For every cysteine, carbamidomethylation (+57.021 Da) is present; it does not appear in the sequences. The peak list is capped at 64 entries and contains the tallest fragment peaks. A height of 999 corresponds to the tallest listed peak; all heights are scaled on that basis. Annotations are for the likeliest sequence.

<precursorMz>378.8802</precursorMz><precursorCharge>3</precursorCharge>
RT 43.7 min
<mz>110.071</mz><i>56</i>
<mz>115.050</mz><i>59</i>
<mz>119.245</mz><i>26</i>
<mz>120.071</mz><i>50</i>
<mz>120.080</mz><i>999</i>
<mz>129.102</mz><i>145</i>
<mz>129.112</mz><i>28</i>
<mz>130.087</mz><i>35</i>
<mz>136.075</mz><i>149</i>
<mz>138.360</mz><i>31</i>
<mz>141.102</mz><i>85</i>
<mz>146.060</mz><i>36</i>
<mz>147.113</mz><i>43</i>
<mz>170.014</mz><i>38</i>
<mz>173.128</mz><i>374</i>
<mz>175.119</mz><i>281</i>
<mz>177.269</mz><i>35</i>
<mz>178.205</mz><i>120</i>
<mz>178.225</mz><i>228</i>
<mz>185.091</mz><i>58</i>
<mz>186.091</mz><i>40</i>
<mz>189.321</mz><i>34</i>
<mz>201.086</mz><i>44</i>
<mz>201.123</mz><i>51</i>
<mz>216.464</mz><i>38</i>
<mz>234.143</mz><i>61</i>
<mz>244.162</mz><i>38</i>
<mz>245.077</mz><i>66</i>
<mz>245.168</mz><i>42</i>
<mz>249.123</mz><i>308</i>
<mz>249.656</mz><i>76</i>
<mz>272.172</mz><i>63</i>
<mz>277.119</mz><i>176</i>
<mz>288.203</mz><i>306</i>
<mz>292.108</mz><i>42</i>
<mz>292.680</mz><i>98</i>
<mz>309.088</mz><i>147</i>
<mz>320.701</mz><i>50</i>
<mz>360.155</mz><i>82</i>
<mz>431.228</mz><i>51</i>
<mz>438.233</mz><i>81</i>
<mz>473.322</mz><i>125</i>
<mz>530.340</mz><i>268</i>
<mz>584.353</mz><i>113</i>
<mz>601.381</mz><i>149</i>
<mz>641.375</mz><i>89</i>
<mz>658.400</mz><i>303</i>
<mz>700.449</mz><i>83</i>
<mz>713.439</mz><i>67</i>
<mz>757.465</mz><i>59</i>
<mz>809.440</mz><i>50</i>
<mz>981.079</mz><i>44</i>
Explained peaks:
120.080 → imm. F
173.128 → int. TV-CO
249.123 → a2
288.203 → y2
658.400 → y4
175.119 → y1
530.340 → y3
277.119 → b2
641.375 → y4-NH3
360.155 → b3-H2O
757.465 → y5
201.123 → int. TV
Top hit: FETVQK(gg)LR [firm, 99%]
Mods: a diglycine remnant of ubiquitin on K6
Chemical formula: C50H83N15O15
Calculated mass: 1133.6193 Da
Share of listed intensity explained: 54%
Cleavages seen: 6 of 7
Source protein: Copine-1 (CPNE1, Q99829)
Order not shown by the fragments: F1-E2

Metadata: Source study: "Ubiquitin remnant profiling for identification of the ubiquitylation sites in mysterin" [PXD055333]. The sample was taken from Homo sapiens. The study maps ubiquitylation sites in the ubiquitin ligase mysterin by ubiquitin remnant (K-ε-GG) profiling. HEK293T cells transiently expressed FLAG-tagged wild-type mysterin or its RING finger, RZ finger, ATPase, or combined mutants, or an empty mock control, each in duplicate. Sample conditions: strain: HEK293T; material: cells; genotype: mysterin RING finger and RZ finger mutant (H4014N/H4509A) overexpression; extract: K-ε-GG ubiquitin remnant peptide enrichment. The digesting enzyme was trypsin. Measured on Orbitrap Fusion Lumos (HCD).